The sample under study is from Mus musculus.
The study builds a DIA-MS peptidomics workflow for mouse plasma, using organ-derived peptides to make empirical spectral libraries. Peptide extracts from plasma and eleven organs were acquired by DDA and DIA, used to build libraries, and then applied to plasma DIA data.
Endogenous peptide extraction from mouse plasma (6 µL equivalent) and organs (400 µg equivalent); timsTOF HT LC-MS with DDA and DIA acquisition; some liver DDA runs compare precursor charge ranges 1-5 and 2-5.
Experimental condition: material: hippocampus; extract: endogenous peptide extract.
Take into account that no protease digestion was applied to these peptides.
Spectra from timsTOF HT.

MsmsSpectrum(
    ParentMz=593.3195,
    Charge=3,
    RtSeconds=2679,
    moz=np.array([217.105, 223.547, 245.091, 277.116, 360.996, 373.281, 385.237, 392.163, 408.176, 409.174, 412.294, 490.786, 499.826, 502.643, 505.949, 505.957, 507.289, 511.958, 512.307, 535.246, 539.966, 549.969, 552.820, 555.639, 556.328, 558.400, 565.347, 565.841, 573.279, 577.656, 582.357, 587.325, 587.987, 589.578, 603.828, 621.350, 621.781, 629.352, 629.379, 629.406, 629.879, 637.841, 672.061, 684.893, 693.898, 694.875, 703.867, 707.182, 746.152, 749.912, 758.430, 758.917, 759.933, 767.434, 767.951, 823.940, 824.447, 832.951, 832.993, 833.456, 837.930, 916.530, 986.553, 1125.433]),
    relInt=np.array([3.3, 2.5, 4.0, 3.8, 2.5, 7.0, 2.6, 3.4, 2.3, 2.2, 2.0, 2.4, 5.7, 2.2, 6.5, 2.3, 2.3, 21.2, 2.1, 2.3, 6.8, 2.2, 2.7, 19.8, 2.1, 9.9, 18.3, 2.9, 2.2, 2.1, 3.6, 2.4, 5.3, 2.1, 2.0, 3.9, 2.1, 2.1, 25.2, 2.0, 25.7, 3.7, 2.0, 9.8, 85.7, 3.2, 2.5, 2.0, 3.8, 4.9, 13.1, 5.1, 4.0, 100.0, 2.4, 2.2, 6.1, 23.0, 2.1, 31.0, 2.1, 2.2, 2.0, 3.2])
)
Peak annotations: 767.43: y13^2 | 693.90: y12^2 | 833.46: y14^2 isotope | 629.88: y11^2 isotope | 629.38: y11^2 | 832.95: y14^2 | 511.96: y13^3 | 555.64: y14^3 | 565.35: y10^2 | 758.43: y13-H2O^2 | 558.40: y5 | 684.89: y12-H2O^2 | 373.28: y3 | 824.45: y14-NH3^2 | 499.83: y9^2 | 758.92: y13-NH3^2 | 245.09: b2 | 277.12: int(FE) | 392.16: b3 | 587.33: precursor-H2O^3 | 823.94: y14-H2O^2 | 412.29: int(GKLL)
Suggested sequence: (+42.01)-AMFEQMRANVGKLLK (confidence 99%)
Calculated monoisotopic mass: 1776.9379 Da | Error: -0.7 ppm | Matched intensity: 78% | Protein's organism: Mus musculus | Neutral mass: 1776.937 Da | Residues the ladder does not order: R7-V10, G11-K12, L13-K15